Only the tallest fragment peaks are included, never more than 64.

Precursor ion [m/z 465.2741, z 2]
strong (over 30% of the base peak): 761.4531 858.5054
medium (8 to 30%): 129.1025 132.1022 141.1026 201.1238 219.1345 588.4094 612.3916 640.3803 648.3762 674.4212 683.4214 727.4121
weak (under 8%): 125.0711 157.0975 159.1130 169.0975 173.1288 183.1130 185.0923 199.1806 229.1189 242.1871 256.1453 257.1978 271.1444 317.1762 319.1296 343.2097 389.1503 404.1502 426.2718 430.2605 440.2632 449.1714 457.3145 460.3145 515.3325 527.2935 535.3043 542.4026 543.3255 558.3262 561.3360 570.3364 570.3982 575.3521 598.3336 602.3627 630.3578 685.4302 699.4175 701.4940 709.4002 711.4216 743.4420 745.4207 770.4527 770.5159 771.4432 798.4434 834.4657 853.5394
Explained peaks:
mz,ion
761.4531,y7
858.5054,y8
201.1238,y2-H2O
132.1022,y1
141.1026,a2
674.4212,y6
219.1345,y2
640.3803,int PSVRSL
683.4214,a7
169.0975,b2
575.3521,y5
743.4420,y7-H2O
157.0975,int PS-CO
711.4216,b7
798.4434,b8
185.0923,int PS
527.2935,int PSVRS
598.3336,b6
770.4527,a8
570.3364,a6
343.2097,int SVR
558.3262,y5-NH3
440.2632,int PSVR
Interpretation: APSVRSLSL
Conf.: very high, 99%
Lower-ranked matches: nothing close
Modifications: none | Calculated mass: 928.5342 Da | Precursor error: -0.6 ppm | Explained intensity: 61% | Observed mass: 928.534 Da | Residues whose order the peaks leave open: R5-S6

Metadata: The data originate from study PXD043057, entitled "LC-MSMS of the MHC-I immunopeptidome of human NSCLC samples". This sample is of Homo sapiens origin. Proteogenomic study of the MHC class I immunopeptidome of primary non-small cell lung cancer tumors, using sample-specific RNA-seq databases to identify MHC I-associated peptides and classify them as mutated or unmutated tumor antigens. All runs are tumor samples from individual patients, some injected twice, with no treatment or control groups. Experimental condition: material: lung tumor tissue; clinical group: non-small cell lung carcinoma; extract: MHC class I immunoprecipitation (W6/32), eluted peptides. A protease was not used on the sample before the peptides were measured. Instrument: orbitrap.